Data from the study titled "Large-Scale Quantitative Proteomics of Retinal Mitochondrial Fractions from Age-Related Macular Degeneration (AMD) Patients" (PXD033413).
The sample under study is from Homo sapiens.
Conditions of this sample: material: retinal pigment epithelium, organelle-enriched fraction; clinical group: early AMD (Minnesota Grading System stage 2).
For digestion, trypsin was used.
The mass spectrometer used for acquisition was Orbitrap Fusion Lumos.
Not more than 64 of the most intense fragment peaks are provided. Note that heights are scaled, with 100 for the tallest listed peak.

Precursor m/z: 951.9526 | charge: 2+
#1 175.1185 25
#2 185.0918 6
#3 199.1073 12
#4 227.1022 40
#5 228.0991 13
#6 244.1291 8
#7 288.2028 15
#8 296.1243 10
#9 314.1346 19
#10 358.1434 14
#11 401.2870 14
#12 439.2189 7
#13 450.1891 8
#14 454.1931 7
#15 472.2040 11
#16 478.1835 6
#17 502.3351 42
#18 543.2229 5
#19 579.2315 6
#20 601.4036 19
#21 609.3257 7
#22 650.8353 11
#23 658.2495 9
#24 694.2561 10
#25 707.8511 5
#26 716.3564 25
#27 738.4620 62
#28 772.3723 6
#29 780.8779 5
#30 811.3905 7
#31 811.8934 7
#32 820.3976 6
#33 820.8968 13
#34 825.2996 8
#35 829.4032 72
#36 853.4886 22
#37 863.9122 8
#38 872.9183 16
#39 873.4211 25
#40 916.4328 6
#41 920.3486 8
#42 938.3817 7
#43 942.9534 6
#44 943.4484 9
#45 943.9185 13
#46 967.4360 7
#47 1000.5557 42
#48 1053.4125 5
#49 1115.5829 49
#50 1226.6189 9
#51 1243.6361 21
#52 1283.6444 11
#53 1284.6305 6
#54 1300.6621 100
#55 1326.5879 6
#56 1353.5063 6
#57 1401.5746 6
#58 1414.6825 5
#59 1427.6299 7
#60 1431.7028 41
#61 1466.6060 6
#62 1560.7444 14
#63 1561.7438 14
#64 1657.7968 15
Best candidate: ASSPEMGQDFDHVTLLR
How sure: near certain, 99%
Molecular formula: C81H127N23O28S
Bonds covered: 16 of 16
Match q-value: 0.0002
Protein match: Spectrin beta chain, erythrocytic (SPTB, P11277)
Neutral mass: 1901.891 Da
Peak identities:
175.1185 → y1
185.0918 → int. SP
199.1073 → int. PE-28
227.1022 → int. PE
228.0991 → b3-18
288.2028 → y2
296.1243 → int. SPE-18
314.1346 → int. SPE
358.1434 → int. PEM
401.2870 → y3
454.1931 → b5-18
472.2040 → b5
502.3351 → y4
543.2229 → int. PEMGQ
601.4036 → y5
650.8353 → y11(2+)
658.2495 → int. PEMGQD
716.3564 → y12(2+)
738.4620 → y6
780.8779 → y13(2+)
820.3976 → y14-18(2+)
820.8968 → y14-17(2+)
829.4032 → y14(2+)
853.4886 → y7
863.9122 → y15-18(2+)
872.9183 → y15(2+)
873.4211 → y15(2+) isotope
916.4328 → y16(2+)
942.9534 → precursor-18(2+)
943.4484 → precursor-17(2+)
1000.5557 → y8
1115.5829 → y9
1226.6189 → y10-17
1243.6361 → y10
1283.6444 → y11-17
1300.6621 → y11
1401.5746 → b13
1414.6825 → y12-17
1431.7028 → y12
1560.7444 → y13
1561.7438 → y13 isotope
1657.7968 → y14